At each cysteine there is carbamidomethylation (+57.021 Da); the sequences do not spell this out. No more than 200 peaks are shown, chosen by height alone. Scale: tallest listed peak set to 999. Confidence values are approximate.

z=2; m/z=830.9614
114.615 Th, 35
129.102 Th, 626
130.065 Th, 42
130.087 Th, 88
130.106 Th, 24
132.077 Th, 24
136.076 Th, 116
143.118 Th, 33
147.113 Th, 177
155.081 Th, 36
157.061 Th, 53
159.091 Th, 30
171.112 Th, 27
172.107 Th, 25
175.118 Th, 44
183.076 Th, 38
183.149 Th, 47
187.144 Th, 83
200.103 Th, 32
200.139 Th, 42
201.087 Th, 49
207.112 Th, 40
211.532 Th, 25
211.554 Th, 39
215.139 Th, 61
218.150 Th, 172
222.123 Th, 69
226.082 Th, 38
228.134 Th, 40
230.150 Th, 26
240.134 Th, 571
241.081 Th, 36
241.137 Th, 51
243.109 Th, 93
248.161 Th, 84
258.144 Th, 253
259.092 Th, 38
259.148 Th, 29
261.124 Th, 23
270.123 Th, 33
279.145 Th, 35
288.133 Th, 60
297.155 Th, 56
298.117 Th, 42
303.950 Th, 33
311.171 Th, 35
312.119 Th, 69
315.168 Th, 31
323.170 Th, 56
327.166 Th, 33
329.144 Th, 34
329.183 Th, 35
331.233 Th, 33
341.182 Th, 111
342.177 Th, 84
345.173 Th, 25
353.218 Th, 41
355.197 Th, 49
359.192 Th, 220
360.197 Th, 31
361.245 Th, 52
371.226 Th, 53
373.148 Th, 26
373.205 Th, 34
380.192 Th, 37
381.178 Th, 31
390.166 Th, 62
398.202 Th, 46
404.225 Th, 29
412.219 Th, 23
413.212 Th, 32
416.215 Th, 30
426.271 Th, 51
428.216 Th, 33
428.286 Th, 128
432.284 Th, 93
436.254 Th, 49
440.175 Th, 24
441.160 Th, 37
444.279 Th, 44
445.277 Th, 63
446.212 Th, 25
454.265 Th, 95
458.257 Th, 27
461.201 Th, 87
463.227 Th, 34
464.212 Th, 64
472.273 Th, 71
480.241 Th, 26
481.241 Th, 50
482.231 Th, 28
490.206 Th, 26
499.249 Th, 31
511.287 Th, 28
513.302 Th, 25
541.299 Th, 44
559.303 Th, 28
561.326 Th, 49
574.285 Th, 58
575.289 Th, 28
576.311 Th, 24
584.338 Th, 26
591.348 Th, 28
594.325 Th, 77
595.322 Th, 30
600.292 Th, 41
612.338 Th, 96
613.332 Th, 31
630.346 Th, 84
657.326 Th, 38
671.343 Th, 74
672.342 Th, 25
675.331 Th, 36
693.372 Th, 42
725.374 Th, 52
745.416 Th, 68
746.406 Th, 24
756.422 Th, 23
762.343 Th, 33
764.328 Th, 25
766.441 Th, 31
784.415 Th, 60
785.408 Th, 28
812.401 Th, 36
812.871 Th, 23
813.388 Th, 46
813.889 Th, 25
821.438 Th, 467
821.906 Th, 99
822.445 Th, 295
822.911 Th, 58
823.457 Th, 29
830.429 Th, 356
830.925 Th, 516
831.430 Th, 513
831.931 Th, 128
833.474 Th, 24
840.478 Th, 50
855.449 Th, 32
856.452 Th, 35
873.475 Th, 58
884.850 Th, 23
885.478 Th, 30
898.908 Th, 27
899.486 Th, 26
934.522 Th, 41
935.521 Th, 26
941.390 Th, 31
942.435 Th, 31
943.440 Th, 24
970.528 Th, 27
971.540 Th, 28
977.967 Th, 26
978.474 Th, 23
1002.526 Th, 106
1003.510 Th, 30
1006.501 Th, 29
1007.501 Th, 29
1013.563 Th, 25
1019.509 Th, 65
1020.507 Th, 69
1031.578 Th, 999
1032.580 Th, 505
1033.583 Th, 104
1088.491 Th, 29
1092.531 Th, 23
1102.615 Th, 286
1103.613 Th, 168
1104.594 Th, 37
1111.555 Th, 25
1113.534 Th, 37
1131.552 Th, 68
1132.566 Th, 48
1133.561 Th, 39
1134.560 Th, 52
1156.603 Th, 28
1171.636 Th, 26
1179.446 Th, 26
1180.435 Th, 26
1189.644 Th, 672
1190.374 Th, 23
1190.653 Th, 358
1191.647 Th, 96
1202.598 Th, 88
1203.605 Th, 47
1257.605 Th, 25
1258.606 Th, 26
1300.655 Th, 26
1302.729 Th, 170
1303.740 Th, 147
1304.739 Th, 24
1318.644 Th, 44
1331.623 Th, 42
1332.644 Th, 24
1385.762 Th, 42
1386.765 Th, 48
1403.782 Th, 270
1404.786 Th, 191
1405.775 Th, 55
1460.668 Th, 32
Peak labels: 147.113 = y1, 248.161 = y2, 361.245 = y3, 432.284 = y4, 561.326 = y5, 821.438 = y7, 934.522 = y8, 1031.578 = y9, 1102.615 = y10, 1189.644 = y11, 1302.729 = y12, 1403.782 = y13, 766.441 = y14^2+, 258.144 = b2, 359.192 = b3, 472.273 = b4, 559.303 = b5, 630.346 = b6, 840.478 = b8, 129.102 = y1-H2O, 130.087 = y1-NH3, 1013.563 = y9-H2O, 1171.636 = y11-H2O, 1385.762 = y13-H2O, 1386.765 = y13-NH3, 240.134 = b2-H2O, 341.182 = b3-H2O, 454.265 = b4-H2O, 541.299 = b5-H2O, 612.338 = b6-H2O, 355.197 = b7-H2O^2+, 230.150 = a2, 444.279 = a4, 183.076 = internal EA-H2O, 187.144 = internal TI-CO, 201.087 = internal EA, 215.139 = internal TI, 261.124 = internal PY, 373.205 = internal TISA, 390.166 = internal PYE, 461.201 = internal PYEA, 574.285 = internal PYEAL, 671.343 = internal PLPYEA, 675.331 = internal PYEALT, 136.076 = Y immonium, 130.106 = y1-H2O isotope, 241.137 = b2-H2O isotope, 259.148 = b2 isotope, 360.197 = b3 isotope, 575.289 = internal PYEAL isotope, 672.342 = internal PLPYEA isotope, 822.445 = y7 isotope, 935.521 = y8 isotope, 1032.580 = y9 isotope, 1033.583 = y9 2nd isotope, 1103.613 = y10 isotope, 1190.653 = y11 isotope, 1191.647 = y11 2nd isotope, 1303.740 = y12 isotope, 1304.739 = y12 2nd isotope, 1404.786 = y13 isotope
Call: EKTISAPLPYEALTK - 99%
Modifications: none | Chemical formula: C76H125N17O24 | Mass error: -0.1 ppm | Intensity explained: 56% | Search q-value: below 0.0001 | Protein: Phosphorylase b kinase regulatory subunit alpha, skeletal muscle isoform (Phka1, P18826) | Position in protein: 865-879 | Taxon: Mus musculus

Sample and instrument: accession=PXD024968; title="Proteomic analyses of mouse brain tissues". The sample material stems from Mus musculus. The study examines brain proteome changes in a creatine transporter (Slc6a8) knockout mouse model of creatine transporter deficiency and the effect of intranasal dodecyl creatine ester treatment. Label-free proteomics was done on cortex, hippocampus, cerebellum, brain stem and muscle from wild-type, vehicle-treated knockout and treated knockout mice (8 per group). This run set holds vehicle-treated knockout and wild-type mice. Enzyme used for proteolysis: trypsin. Fragmentation by HCD; spectra measured on Q Exactive HF.